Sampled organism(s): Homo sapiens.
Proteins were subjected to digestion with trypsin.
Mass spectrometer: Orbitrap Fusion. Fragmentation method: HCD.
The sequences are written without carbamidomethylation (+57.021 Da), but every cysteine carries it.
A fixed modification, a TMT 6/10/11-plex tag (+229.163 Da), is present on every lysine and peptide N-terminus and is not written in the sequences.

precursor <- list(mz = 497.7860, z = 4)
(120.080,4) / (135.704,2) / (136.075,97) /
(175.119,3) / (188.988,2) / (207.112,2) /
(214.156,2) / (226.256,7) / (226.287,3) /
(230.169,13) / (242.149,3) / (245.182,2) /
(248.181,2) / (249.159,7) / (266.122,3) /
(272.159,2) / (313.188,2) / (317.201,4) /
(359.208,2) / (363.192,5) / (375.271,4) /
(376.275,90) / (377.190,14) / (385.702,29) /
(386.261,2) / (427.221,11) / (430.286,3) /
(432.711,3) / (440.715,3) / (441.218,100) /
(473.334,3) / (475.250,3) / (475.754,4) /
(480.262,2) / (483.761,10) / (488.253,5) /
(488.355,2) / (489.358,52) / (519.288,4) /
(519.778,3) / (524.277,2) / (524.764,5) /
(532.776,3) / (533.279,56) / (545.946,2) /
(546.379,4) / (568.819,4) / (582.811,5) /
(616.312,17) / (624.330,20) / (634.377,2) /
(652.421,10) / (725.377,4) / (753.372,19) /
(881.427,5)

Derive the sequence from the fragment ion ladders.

Precursor at m/z 497.7860 and 4+, hence neutral mass 1987.115 Da.

y series, read from the C-terminus, beginning at water plus a proton (19.018):
y1 376.275: +357.257 = K(+229.16)
y2 489.358: +113.083 = L/I
y3 652.421: +163.063 = Y
Taking the last y ion from MH+ leaves 1335.70 = an unresolved gap

b ladder (N-terminus first), start = proton (1.007):
b1 359.208: +358.201 = E with the terminal +229.16
b2 488.253: +129.045 = E
b3 616.312: +128.059 = Q
b4 753.372: +137.060 = H
b5 881.427: +128.055 = Q

Given the precursor mass, the b ion at 881.427 and the y ion at 652.421 break bonds that are 455.28 apart: an unresolved gap

Combined: EEQHQ(455.28 Da)YLK. These steps give only the mass of each gap. Any L could be I.

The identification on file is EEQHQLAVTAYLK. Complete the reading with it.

LAVTA accounts for the 455.28 gap (calc. 455.274).
Total: 1987.114 Da calculated, 1987.115 Da from the precursor.

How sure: 0.99
Identified fragments:
  136.08 Y immonium
  214.16 int(QL-CO)
  230.17 tag ion
  242.15 int(QL)
  245.18 y2++
  266.12 int(QH)
  272.16 int(AVT)
  313.19 int(QLA)
  359.21 b1
  376.28 y1
  377.19 b4++
  441.22 b5++
  488.25 b2
  489.36 y2
  524.28 b7-H2O++
  524.76 b7-NH3++
  533.28 b7++
  582.81 b8++
  616.31 b3
  624.33 b9-H2O++
  652.42 y3
  725.38 a4
  753.37 b4
  881.43 b5